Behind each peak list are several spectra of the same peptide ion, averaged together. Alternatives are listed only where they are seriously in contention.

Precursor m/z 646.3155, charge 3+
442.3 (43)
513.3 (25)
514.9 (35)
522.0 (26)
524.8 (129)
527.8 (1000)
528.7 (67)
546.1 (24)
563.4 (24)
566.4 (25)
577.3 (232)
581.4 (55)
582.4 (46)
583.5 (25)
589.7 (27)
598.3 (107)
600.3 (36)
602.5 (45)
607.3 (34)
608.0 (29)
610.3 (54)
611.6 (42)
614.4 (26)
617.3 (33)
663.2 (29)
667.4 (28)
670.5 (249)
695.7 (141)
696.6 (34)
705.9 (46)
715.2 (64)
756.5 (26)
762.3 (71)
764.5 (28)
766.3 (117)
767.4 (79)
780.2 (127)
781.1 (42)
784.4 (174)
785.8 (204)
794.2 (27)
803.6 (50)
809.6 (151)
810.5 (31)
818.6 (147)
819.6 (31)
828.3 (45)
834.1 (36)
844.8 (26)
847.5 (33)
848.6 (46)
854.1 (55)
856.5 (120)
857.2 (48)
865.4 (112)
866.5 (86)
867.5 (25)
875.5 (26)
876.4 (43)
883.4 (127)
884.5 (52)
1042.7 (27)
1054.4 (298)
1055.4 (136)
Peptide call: ANLDLASVVPELDM[+15.9949]YDR
Assignment confidence: firm
Mods: oxidation on M14; Calculated monoisotopic mass: 1935.9248 Da; Matched intensity: 51%; From protein: Glucose-1-phosphate adenylyltransferase (glgC, P0A6V1); Position in protein: 286-302; Order taken from the database: A1-N2, L3-D4, S7-V8, P10-E11, M14-R17
Assignments: [(527.8, "y8²⁺"), (577.3, "y9²⁺"), (598.3, "b6"), (600.3, "y4"), (670.5, "y11²⁺"), (705.9, "y12²⁺"), (715.2, "y5"), (762.3, "y13²⁺"), (784.4, "b8"), (828.3, "y6"), (865.4, "b9-H2O"), (876.4, "y15²⁺"), (883.4, "b9"), (884.5, "b9 13C"), (1054.4, "y8"), (1055.4, "y8 13C")]

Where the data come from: Taxon: Escherichia coli. Fragmentation: CID. Fragment tolerance: 0.5 m/z.